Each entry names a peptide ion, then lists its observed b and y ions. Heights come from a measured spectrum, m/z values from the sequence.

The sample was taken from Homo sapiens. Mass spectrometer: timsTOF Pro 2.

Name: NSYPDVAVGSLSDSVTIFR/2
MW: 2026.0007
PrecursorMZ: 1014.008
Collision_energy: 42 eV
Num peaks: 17
322.1874 100 y2
365.1456 53 b3
462.1983 53 b4
536.3191 20 y4
577.2253 42 b5
676.2937 58 b6
722.4196 15 y6
747.3308 49 b7
846.3992 33 b8
924.4785 37 y8
990.4527 21 b10
1037.5626 49 y9
1124.5946 47 y10
1181.6161 37 y11
1280.6844 45 y12
1351.7216 49 y13
1662.8698 25 y16

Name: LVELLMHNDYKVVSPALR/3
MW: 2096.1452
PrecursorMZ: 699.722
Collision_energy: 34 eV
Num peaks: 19
213.1598 12 b2
342.2024 55 b3
435.2820 51 y8++
455.2864 25 b4
456.2929 100 y4
516.8137 27 y9++
543.3250 47 y5
568.3705 22 b5
642.3933 38 y6
678.8527 33 b11++
699.8781 38 y12++
741.4617 47 y7
765.3983 67 y13++
821.9403 67 y14++
836.4698 19 b7
943.0037 21 y16++
1032.6200 35 y9
1065.5398 35 b9
1228.6030 10 b10

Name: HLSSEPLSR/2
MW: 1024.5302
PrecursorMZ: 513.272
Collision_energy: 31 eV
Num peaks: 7
251.1503 27 b2
472.2878 71 y4
554.2569 28 b5
601.3304 22 y5
688.3624 35 y6
775.3945 100 y7
888.4785 20 y8

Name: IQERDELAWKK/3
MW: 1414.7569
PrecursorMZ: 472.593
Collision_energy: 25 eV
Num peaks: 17
242.1499 44 b2
275.2078 28 y2
321.6639 46 b5++
371.1925 20 b3
461.2871 17 y3
523.2931 42 y8++
527.2936 15 b4
532.3242 34 y4
587.8144 100 y9++
635.3329 42 b10++
642.3206 14 b5
645.4083 45 y5
651.8437 48 y10++
771.3632 52 b6
774.4509 15 y6
884.4472 17 b7
955.4843 41 b8

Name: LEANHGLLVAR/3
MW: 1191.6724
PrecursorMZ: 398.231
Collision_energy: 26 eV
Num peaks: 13
246.1561 19 y2
345.2245 37 y3
383.2401 45 y7++
458.3085 33 y4
475.7802 24 y9++
540.3015 18 y10++
565.2729 18 b5
571.3926 27 y5
622.2944 13 b6
628.4141 100 y6
735.3784 5 b7
765.4730 21 y7
879.5159 8 y8

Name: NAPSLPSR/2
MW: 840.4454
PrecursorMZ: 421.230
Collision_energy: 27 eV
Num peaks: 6
359.2037 70 y3
472.2878 38 y4
559.3198 85 y5
656.3726 100 y6
667.3409 42 b7
727.4097 24 y7

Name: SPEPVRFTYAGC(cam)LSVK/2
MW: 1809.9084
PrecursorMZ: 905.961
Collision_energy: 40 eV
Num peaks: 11
314.1347 35 b3
333.2133 69 y3
446.2973 100 y4
606.3279 63 y5
663.3494 71 y6
734.3865 35 y7
897.4499 84 y8
998.4976 65 y9
1205.5950 50 b11
1301.6671 73 y11
1565.7417 18 b14